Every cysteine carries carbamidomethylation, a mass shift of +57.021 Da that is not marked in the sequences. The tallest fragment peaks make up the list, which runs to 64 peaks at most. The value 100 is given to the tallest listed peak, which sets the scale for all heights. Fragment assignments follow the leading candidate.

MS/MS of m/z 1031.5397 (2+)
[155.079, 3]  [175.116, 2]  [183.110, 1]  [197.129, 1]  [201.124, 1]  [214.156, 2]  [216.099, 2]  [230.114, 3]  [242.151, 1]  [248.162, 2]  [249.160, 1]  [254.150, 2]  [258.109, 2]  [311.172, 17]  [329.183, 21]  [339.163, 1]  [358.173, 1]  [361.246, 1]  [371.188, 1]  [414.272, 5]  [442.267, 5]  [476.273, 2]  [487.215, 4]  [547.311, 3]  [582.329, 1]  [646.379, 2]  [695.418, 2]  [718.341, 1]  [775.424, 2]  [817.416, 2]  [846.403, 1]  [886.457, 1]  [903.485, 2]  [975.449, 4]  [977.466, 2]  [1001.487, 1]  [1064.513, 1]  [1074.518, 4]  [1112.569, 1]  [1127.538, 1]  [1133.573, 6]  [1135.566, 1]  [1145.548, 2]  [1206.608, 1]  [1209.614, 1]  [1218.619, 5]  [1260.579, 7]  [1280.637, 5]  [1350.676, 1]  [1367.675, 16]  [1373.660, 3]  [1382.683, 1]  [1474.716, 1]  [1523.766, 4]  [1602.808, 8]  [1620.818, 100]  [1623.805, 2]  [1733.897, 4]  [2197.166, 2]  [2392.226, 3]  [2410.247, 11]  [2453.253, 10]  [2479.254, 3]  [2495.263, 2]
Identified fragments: 248.162: y2 +TK, 361.246: y3 +L, 476.273: y4 +D, 547.311: y5 +A, 646.379: y6 +V, 775.424: y7 +E, 903.485: y8 +Q, 1133.573: y10 +TE, 1280.637: y11 +F, 1367.675: y12 +S, 1523.766: y14 +GV, 1620.818: y15 +P, 1733.897: y16 +I, 201.124: b2 +LS, 329.183: b3 +Q, 442.267: b4 +I, 695.418: b7 +PGV, 886.457: y8-NH3, 1602.808: y15-H2O, 311.172: b3-H2O, 414.272: a4, 214.156: internal QI-CO, 216.099: internal SQ, 230.114: internal EQ-CO, 242.151: internal QI, 254.150: internal PGV, 258.109: internal EQ
Sequences that fit:
- LSQIPGVSFTEQEVADLTK (99%)
Mods: none
Elemental formula: C91H148N22O32
Calculated mass: 2061.0630 Da
Matched intensity: 70%
Cleavages seen: 14 of 18
Protein match: Malate dehydrogenase (mdh, A0A7H8UCD5)
Position in protein: 186-204
Taxon: Enterobacter cloacae
Measured neutral mass: 2061.065 Da
Specificity: one end was not made by the enzyme
Residues the ladder does not order: L1-S2, G6-V7, T10-E11, T18-K19

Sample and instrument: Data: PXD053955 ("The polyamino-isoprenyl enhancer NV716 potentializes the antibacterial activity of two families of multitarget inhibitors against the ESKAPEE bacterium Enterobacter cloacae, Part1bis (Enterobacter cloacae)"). The sample was obtained from Enterobacter cloacae. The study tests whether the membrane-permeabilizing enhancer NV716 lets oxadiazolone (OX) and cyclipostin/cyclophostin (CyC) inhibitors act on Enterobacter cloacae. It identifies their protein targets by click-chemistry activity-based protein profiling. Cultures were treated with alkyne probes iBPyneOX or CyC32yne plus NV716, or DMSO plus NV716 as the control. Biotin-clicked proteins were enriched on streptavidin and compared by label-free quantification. Conditions of this sample: strain: ATCC 23355; material: cell lysate; extract: streptavidin enrichment of click-labelled proteins. The peptides result from digestion with trypsin. Data acquired on Q Exactive Plus. Peaks come from MaxQuant's processed lists, in which most multiply charged fragments are given as 1+.